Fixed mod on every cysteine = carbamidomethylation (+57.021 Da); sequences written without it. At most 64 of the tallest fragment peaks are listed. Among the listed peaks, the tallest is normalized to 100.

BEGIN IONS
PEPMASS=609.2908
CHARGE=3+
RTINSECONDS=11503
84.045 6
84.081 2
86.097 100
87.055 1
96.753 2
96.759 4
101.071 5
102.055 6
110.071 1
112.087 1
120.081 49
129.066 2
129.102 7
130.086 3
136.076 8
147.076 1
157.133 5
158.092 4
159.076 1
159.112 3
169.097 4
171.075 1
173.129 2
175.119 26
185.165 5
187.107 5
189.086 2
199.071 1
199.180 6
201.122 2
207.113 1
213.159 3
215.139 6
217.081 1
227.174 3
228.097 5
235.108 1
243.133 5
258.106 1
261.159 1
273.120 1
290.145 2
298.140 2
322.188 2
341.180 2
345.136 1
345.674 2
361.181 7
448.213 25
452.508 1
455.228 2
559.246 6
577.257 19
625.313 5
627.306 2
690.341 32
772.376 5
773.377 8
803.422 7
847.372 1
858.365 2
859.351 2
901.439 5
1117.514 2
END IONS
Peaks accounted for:
m/z 175.119: y1 +R
m/z 290.145: y2 +D
m/z 361.181: y3 +A
m/z 448.213: y4 +S
m/z 577.257: y5 +E
m/z 690.341: y6 +L
m/z 345.674: y6++
m/z 803.422: y7 +I
m/z 159.076: b2 +AS
m/z 158.092: y1-NH3
m/z 273.120: y2-NH3
m/z 559.246: y5-H2O
m/z 228.097: b3-H2O
m/z 341.180: b4-H2O
m/z 455.228: b5-H2O
m/z 173.129: int. SL-CO
m/z 189.086: int. ES-CO
m/z 199.071: int. ES-H2O
m/z 199.180: int. IL-CO
m/z 201.122: int. SL
m/z 207.113: int. SF-CO
m/z 215.139: int. LE-CO
m/z 217.081: int. ES
m/z 227.174: int. IL
m/z 235.108: int. SF
m/z 243.133: int. LE
m/z 261.159: int. FI
m/z 84.045: immonium E-H2O
m/z 86.097: immonium L/I
m/z 87.055: immonium N
m/z 102.055: immonium E
m/z 112.087: immonium R-NH3
m/z 120.081: immonium F
Top candidate: ASSLNSNDSFILESADR, very high, 99%
Chemical formula: C75H120N22O31
Error: +0.9 ppm
Share of listed intensity explained: 78%
Protein: HP domain-containing protein (TRIADDRAFT_54421, B3RRZ6)
Precursor neutral mass: 1824.851 Da
Stretches of unproven order: A1-S2, S3-F10

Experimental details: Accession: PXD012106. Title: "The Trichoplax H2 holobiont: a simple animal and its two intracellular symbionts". Taxonomy: Trichoplax sp. H2. Sample conditions: material: whole animals. enzyme=trypsin. Instrument: Q Exactive; fragmentation: HCD.